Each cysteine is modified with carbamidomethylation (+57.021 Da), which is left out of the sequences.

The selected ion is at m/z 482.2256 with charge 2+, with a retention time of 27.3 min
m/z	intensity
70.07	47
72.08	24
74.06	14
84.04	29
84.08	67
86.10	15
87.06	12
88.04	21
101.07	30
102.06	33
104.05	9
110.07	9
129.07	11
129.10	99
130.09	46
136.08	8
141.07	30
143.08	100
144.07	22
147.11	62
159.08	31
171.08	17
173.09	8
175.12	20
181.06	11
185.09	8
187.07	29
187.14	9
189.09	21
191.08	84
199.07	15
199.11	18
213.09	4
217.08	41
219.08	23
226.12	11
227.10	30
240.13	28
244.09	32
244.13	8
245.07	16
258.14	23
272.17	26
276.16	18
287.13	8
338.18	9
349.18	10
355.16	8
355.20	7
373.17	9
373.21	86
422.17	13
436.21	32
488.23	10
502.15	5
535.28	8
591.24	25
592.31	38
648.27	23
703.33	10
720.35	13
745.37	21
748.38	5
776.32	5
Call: SMEKDPEK (very high)
Mods: none
Chemical formula: C39H66N10O16S
Bonds covered: 5 of 7
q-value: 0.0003
Neutral mass: 962.437 Da
Identified fragments:
70.07	47	imm(P)
72.08	24	unassigned
74.06	14	unassigned
84.04	29	imm(E-H2O)
84.08	67	imm(K-NH3)
86.10	15	unassigned
87.06	12	unassigned
88.04	21	imm(D)
101.07	30	unassigned
102.06	33	imm(E)
104.05	9	imm(M)
110.07	9	unassigned
129.07	11	unassigned
129.10	99	y(1)-H2O+
130.09	46	y(1)-NH3+
136.08	8	unassigned
141.07	30	unassigned
143.08	100	unassigned
144.07	22	unassigned
147.11	62	y(1)+
159.08	31	unassigned
171.08	17	unassigned
173.09	8	unassigned
175.12	20	unassigned
181.06	11	unassigned
185.09	8	unassigned
187.07	29	unassigned
187.14	9	unassigned
189.09	21	unassigned
191.08	84	a(2)+
199.07	15	unassigned
199.11	18	unassigned
213.09	4	unassigned
217.08	41	unassigned
219.08	23	b(2)+
226.12	11	unassigned
227.10	30	unassigned
240.13	28	unassigned
244.09	32	unassigned
244.13	8	unassigned
245.07	16	unassigned
258.14	23	y(2)-H2O+
272.17	26	unassigned
276.16	18	y(2)+
287.13	8	unassigned
338.18	9	unassigned
349.18	10	unassigned
355.16	8	int(EKD-H2O)
355.20	7	y(3)-H2O+
373.17	9	int(EKD)
373.21	86	y(3)+
422.17	13	unassigned
436.21	32	unassigned
488.23	10	y(4)+
502.15	5	unassigned
535.28	8	unassigned
591.24	25	b(5)+
592.31	38	unassigned
648.27	23	unassigned
703.33	10	unassigned
720.35	13	unassigned
745.37	21	y(6)+
748.38	5	unassigned
776.32	5	unassigned

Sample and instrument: Organism of origin: Glycine max. The proteins were cleaved with trypsin. The peptides were measured on Q Exactive HF.